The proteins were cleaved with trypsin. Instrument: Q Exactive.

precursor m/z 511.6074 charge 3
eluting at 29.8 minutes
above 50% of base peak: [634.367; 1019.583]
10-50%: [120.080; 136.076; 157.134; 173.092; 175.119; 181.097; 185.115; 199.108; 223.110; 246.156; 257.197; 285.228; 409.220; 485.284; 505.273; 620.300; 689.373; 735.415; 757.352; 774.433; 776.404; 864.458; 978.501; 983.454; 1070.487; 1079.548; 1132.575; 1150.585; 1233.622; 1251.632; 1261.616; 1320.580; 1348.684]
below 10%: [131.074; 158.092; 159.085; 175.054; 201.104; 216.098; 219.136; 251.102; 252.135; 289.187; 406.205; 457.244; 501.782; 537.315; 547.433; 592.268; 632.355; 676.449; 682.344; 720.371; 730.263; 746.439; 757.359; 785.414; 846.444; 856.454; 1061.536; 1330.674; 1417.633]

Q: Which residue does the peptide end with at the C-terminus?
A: It is arginine (R).

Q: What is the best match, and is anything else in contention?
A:
  ALPTATNETPKAYR (confident, 99%)

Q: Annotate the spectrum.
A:
* 136.076 = imm. Y
* 157.134 = a2
* 158.092 = y1-17
* 173.092 = internal TA
* 175.119 = y1
* 181.097 = internal PT-18
* 199.108 = internal PT
* 216.098 = internal TN
* 409.220 = y3
* 537.315 = y4
* 634.367 = y5
* 735.415 = y6
* 846.444 = y7-18
* 864.458 = y7
* 978.501 = y8
* 1061.536 = y9-18
* 1079.548 = y9
* 1132.575 = y10-18
* 1150.585 = y10
* 1233.622 = y11-18
* 1251.632 = y11
* 1330.674 = y12-18
* 1348.684 = y12

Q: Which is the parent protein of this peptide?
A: 60S ribosomal protein L18a (LOC112276918, A9S8S7, Physcomitrium patens), residues 14 to 27; number of other genes with the same peptide: 1.